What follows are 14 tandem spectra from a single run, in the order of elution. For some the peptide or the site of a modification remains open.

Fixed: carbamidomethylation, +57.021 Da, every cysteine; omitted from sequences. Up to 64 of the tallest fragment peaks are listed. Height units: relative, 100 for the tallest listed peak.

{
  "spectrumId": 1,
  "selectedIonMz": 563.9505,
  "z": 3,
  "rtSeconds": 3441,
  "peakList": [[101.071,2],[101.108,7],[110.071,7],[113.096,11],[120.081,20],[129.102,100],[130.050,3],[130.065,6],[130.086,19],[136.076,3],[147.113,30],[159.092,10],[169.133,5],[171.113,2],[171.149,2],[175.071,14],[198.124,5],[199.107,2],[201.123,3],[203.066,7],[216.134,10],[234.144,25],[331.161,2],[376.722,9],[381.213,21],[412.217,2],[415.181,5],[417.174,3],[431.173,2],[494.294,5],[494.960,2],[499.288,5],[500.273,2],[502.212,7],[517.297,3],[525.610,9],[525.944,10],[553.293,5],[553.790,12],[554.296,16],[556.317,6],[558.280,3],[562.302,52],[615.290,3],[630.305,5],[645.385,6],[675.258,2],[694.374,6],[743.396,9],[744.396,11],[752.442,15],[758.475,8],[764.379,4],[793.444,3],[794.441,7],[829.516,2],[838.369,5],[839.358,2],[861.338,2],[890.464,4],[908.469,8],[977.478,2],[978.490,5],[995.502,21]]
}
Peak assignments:
imm. Q 101.071
imm. K 101.108
y1-H2O 129.102
y1-NH3 130.086
y1 147.113
imm. W 159.092
a2 175.071
b2 203.066
b7++ 431.173
y4-H2O 499.288
y4-NH3 500.273
y4 517.297
y13+++ 525.610
y13+++ isotope 525.944
y9-H2O++ 556.317
precursor-NH3+++ 558.280
y5 645.385
b6 675.258
y12++ 744.396
y6 758.475
y7 829.516
b7 861.338
ID: DSDDKNWALKEQLK - confident

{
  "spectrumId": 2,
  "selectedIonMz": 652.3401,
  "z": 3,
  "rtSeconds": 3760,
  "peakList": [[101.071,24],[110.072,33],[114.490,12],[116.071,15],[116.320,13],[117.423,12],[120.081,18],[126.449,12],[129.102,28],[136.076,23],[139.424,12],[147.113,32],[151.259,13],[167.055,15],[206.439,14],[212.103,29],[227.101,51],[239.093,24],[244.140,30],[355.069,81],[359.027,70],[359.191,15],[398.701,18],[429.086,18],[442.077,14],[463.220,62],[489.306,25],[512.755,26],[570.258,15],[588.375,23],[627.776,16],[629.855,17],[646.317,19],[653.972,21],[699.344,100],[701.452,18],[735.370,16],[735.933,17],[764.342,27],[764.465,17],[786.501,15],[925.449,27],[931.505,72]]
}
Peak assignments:
imm. Q 101.071
y2-NH3++ 116.071
y1-H2O 129.102
y1 147.113
internal PE 227.101
b2 244.140
y3-NH3 359.191
b7++ 398.701
b8++ 463.220
y4 489.306
b9++ 512.755
y5 588.375
b11++ 627.776
b6 699.344
y6 701.452
b8 925.449
y8 931.505
ID: SRPKDDPEVDDLVLQTK - confident

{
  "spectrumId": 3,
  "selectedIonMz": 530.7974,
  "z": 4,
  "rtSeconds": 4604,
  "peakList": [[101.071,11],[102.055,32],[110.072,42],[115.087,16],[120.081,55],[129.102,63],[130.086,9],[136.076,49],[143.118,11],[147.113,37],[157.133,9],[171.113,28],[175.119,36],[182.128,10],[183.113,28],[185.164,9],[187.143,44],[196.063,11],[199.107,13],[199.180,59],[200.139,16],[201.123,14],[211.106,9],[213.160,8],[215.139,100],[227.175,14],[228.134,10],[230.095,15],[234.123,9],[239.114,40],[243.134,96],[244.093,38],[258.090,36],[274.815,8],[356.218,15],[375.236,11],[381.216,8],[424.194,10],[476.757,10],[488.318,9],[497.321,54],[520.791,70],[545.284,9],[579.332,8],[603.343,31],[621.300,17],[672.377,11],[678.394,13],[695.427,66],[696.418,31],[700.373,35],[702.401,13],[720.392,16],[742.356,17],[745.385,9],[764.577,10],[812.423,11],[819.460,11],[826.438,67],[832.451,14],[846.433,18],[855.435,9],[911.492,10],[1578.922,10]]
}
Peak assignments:
imm. E 102.055
y1-H2O 129.102
y1-NH3 130.086
imm. Y 136.076
y1 147.113
a2 215.139
b2 243.134
b3 356.218
y8++ 476.757
y4 497.321
y6-NH3 678.394
y6 695.427
internal PSRPYV 700.373
b14++ 812.423
y14++ 826.438
y7 855.435
ID: IELLPSRPYVPCPTPPRK - fairly confident

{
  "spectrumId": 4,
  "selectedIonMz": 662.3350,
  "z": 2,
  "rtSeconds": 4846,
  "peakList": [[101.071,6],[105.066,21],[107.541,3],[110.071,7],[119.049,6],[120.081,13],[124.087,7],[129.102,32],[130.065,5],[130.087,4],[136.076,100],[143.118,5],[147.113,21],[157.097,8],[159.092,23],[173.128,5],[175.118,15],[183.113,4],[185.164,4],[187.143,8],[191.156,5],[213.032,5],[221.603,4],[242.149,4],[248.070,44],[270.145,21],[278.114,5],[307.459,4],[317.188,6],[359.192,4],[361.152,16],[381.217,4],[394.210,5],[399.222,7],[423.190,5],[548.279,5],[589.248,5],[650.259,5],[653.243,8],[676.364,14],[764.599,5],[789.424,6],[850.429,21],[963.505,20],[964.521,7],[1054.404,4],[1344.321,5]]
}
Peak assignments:
y1-H2O 129.102
y1-NH3 130.087
y1 147.113
b2 248.070
b3 361.152
y6 676.364
y8 850.429
y9 963.505
ID: SCLLSSPSTMLK - fairly confident

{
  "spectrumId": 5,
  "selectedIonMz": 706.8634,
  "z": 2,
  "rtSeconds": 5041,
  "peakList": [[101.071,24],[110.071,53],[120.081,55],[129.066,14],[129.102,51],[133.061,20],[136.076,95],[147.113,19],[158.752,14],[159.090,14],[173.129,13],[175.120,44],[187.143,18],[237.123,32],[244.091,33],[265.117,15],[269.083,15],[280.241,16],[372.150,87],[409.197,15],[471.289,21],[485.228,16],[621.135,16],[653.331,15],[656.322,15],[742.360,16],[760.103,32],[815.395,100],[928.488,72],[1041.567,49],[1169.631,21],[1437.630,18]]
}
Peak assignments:
imm. Q 101.071
internal AG 129.066
imm. Y 136.076
y1 175.120
b2 244.091
b3 372.150
b4 485.228
y7 815.395
y8 928.488
y9 1041.567
y10 1169.631
ID: DQQLIYSAGVYR - fairly confident

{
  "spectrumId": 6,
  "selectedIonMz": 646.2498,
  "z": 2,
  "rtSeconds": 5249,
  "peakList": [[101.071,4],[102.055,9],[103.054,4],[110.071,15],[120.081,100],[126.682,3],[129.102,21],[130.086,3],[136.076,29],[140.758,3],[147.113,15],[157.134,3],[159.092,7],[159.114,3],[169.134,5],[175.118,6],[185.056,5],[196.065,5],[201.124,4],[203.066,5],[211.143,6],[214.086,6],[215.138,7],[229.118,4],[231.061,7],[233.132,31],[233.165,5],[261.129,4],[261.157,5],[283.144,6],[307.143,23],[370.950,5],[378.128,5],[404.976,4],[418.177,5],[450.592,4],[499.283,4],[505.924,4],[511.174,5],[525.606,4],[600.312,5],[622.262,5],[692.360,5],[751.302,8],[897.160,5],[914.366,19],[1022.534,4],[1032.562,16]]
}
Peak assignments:
imm. E 102.055
imm. F 120.081
y1-H2O 129.102
y1-NH3 130.086
imm. Y 136.076
y1 147.113
imm. W 159.092
a2 203.066
b2 231.061
y2 307.143
b3 378.128
y3-H2O 418.177
y4 622.262
y5 751.302
y6 914.366
ID: DDFYEWECK - confident

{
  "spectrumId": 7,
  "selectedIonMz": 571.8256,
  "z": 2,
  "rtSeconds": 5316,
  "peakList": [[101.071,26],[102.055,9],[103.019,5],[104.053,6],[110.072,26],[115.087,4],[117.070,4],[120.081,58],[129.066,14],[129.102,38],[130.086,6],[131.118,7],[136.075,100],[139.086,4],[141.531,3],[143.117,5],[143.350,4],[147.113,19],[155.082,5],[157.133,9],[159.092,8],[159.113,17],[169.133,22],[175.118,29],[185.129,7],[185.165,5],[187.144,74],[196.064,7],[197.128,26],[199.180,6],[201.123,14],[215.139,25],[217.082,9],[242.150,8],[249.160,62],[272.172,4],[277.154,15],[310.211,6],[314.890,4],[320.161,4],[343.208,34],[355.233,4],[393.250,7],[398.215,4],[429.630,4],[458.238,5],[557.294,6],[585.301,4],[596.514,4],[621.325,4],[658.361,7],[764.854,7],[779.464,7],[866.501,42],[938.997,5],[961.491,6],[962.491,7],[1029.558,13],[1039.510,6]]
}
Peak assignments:
imm. F 120.081
y1-H2O 129.102
y1-NH3 130.086
imm. Y 136.075
y1 147.113
a2 249.160
b2 277.154
internal TAF 320.161
y3 393.250
y7 779.464
y8 866.501
y9 1029.558
ID: IYSTLTAFVK - confident

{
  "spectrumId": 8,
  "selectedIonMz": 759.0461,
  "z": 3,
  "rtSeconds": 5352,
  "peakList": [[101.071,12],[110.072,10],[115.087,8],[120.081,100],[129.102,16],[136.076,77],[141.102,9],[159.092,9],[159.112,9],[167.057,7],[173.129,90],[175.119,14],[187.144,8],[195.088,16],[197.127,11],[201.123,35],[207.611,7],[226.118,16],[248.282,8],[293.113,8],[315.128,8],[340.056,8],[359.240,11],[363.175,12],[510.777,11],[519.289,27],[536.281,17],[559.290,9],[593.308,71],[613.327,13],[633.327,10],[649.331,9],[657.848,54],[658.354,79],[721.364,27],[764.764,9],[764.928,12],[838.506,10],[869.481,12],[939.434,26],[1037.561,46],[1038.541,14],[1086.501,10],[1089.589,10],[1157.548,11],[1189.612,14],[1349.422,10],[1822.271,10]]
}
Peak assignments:
imm. Q 101.071
imm. H 110.072
imm. F 120.081
imm. Y 136.076
a2 173.129
y1 175.119
internal VP 197.127
b2 201.123
internal PGA 226.118
internal PGAH 363.175
y4 536.281
y5 593.308
y6 721.364
y8 939.434
y9 1086.501
y10 1157.548
ID: TVPGAHPVPVYAFSMQGPTYR - fairly confident

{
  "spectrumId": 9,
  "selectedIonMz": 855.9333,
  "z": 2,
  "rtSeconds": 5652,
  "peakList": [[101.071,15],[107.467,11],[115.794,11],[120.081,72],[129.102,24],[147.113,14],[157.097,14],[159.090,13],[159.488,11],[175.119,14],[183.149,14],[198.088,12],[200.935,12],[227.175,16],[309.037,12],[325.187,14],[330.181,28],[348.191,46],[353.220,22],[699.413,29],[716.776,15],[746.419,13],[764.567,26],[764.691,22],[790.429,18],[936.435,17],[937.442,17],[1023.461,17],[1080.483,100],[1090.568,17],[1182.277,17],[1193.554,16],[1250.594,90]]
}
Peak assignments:
imm. F 120.081
y1 175.119
internal IL 227.175
b3-H2O 330.181
b3 348.191
y10 936.435
y10 isotope 937.442
y11 1023.461
y12 1080.483
y14 1250.594
ID: FSILGLGSSSGTSASSPR - fairly confident

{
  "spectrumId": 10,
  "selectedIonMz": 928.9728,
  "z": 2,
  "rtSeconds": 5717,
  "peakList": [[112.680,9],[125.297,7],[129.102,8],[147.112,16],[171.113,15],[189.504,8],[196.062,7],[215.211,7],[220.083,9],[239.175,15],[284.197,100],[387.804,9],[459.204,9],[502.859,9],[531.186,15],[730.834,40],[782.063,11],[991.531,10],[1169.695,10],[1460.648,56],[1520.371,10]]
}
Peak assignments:
y1-H2O 129.102
y1 147.112
b2 171.113
b3 284.197
internal PCSAD 531.186
y14++ 730.834
y14 1460.648
ID: GLLLPCSADPSLAQEASK - tentative

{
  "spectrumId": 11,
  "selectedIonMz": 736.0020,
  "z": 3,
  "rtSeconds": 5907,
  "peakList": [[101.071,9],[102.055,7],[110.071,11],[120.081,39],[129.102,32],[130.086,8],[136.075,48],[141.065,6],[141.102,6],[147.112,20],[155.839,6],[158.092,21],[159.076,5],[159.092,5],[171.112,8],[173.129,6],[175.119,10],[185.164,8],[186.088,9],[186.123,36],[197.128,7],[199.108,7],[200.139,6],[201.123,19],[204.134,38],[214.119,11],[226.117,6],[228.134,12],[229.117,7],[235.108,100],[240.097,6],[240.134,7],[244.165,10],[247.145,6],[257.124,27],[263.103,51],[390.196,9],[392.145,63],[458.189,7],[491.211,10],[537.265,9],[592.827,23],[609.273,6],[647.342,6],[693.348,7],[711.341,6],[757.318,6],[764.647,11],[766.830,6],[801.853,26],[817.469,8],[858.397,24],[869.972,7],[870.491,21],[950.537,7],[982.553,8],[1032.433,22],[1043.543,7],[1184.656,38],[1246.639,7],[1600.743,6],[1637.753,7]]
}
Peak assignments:
imm. Q 101.071
imm. E 102.055
imm. H 110.071
imm. F 120.081
y1-H2O 129.102
y1-NH3 130.086
y1 147.112
y2-H2O 186.123
internal EV-CO 201.123
y2 204.134
internal EV 229.117
a2 235.108
b2 263.103
y4 390.196
b3 392.145
internal AEEQ 458.189
b4 491.211
y5 537.265
b12-H2O++ 711.341
y14++ 801.853
y15++ 858.397
y9 1032.433
ID: DFEVIAEEQIHQDDFGEGK - confident

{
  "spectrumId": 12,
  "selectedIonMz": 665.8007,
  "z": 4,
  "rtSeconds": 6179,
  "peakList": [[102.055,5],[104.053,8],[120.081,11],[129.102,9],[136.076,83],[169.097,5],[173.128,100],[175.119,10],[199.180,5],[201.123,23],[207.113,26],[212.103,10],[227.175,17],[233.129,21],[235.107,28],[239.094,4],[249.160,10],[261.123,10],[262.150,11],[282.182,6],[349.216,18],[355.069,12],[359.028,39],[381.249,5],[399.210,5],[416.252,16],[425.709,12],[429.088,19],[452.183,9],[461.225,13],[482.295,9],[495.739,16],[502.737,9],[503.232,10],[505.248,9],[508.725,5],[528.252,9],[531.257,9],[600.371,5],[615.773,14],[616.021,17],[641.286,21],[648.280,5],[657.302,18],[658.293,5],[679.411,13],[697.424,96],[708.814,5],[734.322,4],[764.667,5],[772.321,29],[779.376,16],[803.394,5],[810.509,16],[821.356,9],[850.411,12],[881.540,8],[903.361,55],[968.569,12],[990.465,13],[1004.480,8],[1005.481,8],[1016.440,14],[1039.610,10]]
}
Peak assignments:
imm. E 102.055
imm. M 104.053
imm. Y 136.076
a2 173.128
y1 175.119
b2 201.123
y2 262.150
y3 399.210
y7++ 452.183
y8++ 508.725
y4 528.252
y20++++ 615.773
y20++++ isotope 616.021
y6 772.321
y7 903.361
y8 1016.440
ID: SLPYDDKLAYAEDYIMDEEHSR - fairly confident

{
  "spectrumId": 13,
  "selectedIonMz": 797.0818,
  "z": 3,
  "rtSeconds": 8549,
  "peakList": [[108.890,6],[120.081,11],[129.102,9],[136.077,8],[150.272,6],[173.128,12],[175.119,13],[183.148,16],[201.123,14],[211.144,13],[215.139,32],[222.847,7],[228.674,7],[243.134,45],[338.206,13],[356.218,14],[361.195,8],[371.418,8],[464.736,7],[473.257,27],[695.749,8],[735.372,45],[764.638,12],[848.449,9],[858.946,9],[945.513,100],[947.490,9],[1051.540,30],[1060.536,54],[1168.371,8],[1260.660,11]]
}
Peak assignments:
internal SL-CO 173.128
y1 175.119
internal PL-CO 183.148
internal SL 201.123
internal PL 211.144
a2 215.139
b2 243.134
b3-H2O 338.206
b3 356.218
y2 361.195
y8++ 473.257
y6 735.372
y7 848.449
y8 945.513
y9 1060.536
y11 1260.660
ID: ELLASLTQCLTVDPLSTSVWR - fairly confident

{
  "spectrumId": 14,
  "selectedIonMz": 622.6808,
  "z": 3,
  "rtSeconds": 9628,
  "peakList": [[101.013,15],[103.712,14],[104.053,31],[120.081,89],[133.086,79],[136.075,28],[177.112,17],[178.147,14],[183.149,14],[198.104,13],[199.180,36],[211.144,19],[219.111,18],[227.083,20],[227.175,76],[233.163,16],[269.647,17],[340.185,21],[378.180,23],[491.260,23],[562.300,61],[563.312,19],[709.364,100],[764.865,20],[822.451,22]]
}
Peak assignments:
imm. M 104.053
imm. F 120.081
imm. Y 136.075
internal LP-CO 183.149
a2 199.180
internal LP 211.144
internal FA 219.111
b2 227.175
internal PLE 340.185
y3 378.180
y4 491.260
y5 562.300
y6 709.364
y7 822.451
ID: LLLPLEYMAIFALCAK - fairly confident

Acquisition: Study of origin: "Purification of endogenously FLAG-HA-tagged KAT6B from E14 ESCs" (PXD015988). The biological material was derived from Mus musculus. Conditions of this sample: strain: E14 embryonic stem cells; material: nuclear extract; genotype: endogenous N-terminal FLAG-HA-tagged Kat6b; treatment: FLAG affinity purification, bait KAT6B; extract: anti-FLAG pull-down eluate, in-gel trypsin digest. Proteolytic enzyme: trypsin. Instrument = Orbitrap Fusion Lumos; fragmentation = HCD.